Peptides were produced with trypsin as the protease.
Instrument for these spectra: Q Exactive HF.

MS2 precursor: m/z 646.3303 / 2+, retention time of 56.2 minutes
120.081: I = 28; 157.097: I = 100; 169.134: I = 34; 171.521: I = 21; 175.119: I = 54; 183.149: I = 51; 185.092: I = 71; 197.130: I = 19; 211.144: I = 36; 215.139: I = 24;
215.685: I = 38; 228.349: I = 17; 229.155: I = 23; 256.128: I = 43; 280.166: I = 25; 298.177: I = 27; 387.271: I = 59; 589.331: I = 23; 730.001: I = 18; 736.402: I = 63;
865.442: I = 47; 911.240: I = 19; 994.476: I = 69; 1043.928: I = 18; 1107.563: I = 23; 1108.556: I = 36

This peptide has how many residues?
Number of residues: 11.

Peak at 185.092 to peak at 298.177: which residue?
The residue matching the gap of 113.085 is leucine or isoleucine (L/I), residue mass 113.084.

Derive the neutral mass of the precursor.
It is 1290.646 Da, since (m/z − 1.00728) × 2 gives that value.

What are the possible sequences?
{"SPLEEFSDVLR": "near certain"}

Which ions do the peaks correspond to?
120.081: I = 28 [imm(F)]; 157.097: I = 100 [a2]; 169.134: I = 34 [none]; 171.521: I = 21 [none]; 175.119: I = 54 [y1]; 183.149: I = 51 [int. PL-CO]; 185.092: I = 71 [b2]; 197.130: I = 19 [none]; 211.144: I = 36 [int. PL]; 215.139: I = 24 [none];
215.685: I = 38 [none]; 228.349: I = 17 [none]; 229.155: I = 23 [none]; 256.128: I = 43 [none]; 280.166: I = 25 [b3-H2O]; 298.177: I = 27 [b3]; 387.271: I = 59 [y3]; 589.331: I = 23 [y5]; 730.001: I = 18 [none]; 736.402: I = 63 [y6];
865.442: I = 47 [y7]; 911.240: I = 19 [none]; 994.476: I = 69 [y8]; 1043.928: I = 18 [none]; 1107.563: I = 23 [y9]; 1108.556: I = 36 [none]

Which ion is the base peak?
m/z 157.097 represents a2, namely the first 2 residues (SP), charge 1+, minus CO.

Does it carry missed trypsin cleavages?
No missed sites.

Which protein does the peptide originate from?
Small ribosomal subunit protein uS5 (Aud_009702, A0A8E0V481, Aspergillus udagawae), residues 243 to 253; it is shared, with other genes numbering 2.

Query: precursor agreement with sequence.
Using the theoretical m/z of 646.3301, one obtains an error of +0.4 ppm.